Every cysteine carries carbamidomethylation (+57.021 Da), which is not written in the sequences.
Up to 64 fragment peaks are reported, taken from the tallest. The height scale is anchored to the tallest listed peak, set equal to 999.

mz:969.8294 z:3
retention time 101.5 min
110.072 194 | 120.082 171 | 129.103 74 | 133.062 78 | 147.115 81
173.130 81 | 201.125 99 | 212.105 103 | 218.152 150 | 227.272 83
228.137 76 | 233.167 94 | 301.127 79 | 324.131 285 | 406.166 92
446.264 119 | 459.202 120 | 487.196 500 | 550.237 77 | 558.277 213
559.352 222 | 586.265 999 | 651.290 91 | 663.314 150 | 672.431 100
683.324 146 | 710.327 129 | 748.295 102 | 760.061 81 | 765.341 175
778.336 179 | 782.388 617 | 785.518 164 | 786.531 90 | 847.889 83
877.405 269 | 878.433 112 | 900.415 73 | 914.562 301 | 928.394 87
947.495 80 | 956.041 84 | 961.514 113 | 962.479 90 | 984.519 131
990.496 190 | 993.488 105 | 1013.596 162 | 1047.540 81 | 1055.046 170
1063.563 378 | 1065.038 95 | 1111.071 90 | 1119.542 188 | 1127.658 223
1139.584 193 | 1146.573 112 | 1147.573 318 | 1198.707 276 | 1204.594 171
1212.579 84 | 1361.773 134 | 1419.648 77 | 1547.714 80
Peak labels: y1 (147.115), y2 (218.152), y4 (446.264), y5 (559.352), y6 (672.431), y7 (785.518), y8 (914.562), y10 (1127.658), y11 (1198.707), y12 (1361.773), y20 2+ (1063.563), b3 (324.131), b4 (487.196), b5 (586.265), b6 (683.324), b7 (782.388), b10 (993.488), b12 (1204.594), y1-H2O (129.103), y2-NH3 (201.125), y20-NH3 2+ (1055.046), b13-NH3 2+ (651.290), b15-NH3 2+ (765.341), a4 (459.202), internal PN (212.105), imm H (110.072)
Leading candidate: ADHYVPVPGGPNNNNYANVELILDIAK
Chance of being right: 99%
Mods: none
Chemical formula: C130H199N35O41
Theoretical neutral mass: 2906.4563 Da
Precursor mass error: +3.5 ppm
Cleavages seen: 17 of 26
Termini: one end was not made by the enzyme
Stretches of unproven order: A1-H3, P8-G10, P11-N12, N18-V19, D24-I25

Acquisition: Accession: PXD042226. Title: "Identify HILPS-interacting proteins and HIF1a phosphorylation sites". In terms of species, the sample is from Homo sapiens. Sample details: material: RNA pull-down eluate; treatment: bait: biotinylated antisense HILPS RNA (control). Peptides were generated by digestion with trypsin. Mass spectrometer Q Exactive, fragmentation HCD.